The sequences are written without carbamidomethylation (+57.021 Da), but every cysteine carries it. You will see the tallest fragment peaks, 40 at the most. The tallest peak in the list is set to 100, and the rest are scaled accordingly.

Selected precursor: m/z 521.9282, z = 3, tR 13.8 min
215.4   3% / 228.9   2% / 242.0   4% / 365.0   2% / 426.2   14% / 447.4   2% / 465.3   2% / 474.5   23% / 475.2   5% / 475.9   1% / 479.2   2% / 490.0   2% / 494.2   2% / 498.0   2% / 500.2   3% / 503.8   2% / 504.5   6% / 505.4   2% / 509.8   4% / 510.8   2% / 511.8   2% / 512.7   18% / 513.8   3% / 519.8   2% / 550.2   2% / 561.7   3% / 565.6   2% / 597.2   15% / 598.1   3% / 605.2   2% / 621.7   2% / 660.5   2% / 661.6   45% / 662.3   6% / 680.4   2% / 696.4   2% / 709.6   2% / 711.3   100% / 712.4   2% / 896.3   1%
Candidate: AAVEANDLEQM(ox)KTK (0.99)
Mods: oxidation on M11; Molecular formula: C64H110N18O25S; Precursor mass error: +1.1 ppm; Explained intensity: 70%; Bond coverage: 5 of 13; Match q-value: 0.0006; From protein: Chaperone protein DnaK (dnaK, A0A2T5ILN3); Organism: Trichococcus patagoniensis; Stretches of unproven order: N6-T13
Fragment assignments:
ion	m/z
b3	242.0
y12^3	474.5
b10-H2O^2 or b10-NH3^2	512.7
y9^2	561.7
y10^2	597.2
y11^2	661.6
b13^2	709.6
y12^2	711.3

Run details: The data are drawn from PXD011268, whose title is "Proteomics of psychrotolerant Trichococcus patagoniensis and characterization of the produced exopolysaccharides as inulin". Species of origin: Trichococcus patagoniensis. Proteins were cut into peptides with trypsin. These are CID spectra acquired on LTQ Orbitrap. Fragment masses are of low resolution, good to about 0.5 m/z.